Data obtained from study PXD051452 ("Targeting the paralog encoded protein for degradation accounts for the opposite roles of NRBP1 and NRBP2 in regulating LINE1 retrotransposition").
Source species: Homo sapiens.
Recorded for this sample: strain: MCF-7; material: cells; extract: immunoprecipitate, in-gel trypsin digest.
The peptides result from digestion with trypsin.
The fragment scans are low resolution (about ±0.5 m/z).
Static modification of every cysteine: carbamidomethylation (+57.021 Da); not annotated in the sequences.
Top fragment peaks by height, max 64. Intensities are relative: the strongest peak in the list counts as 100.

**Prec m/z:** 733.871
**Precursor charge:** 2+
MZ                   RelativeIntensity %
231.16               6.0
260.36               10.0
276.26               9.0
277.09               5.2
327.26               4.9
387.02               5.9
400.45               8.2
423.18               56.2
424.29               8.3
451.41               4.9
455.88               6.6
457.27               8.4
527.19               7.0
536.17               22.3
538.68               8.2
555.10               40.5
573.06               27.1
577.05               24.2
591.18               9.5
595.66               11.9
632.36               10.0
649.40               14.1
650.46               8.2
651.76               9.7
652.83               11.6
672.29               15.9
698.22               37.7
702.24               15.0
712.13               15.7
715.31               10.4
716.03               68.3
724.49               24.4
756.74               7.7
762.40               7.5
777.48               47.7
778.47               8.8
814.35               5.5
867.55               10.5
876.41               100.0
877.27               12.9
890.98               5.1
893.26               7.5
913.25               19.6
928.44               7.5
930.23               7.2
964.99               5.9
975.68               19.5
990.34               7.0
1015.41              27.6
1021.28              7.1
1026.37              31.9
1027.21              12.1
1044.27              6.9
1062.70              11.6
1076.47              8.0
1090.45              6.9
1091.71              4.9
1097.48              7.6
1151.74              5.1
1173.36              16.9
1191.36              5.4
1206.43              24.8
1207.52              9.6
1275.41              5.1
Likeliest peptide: EM(ox)QSVVQLIM(ox)TR
P(correct): 0.99
Competing matches: n/a
Chemical formula: C60H107N17O21S2
Calculated mass: 1465.7269 Da
Taxon: Homo sapiens
Order not fixed by the main ion series: E1-Q3, T11-R12
Identified fragments: y7 at 876.41; y3 at 423.18; y6 at 777.48; b5-H2O at 573.06; y4 at 536.17; y8 at 975.68; b6-H2O at 672.29; y5 at 649.40; y7 isotope at 877.27; y9 at 1062.70; y5-NH3 at 632.36; b5 at 591.18; y2 at 276.26; y6 isotope at 778.47; y3 isotope at 424.29; b3-H2O at 387.02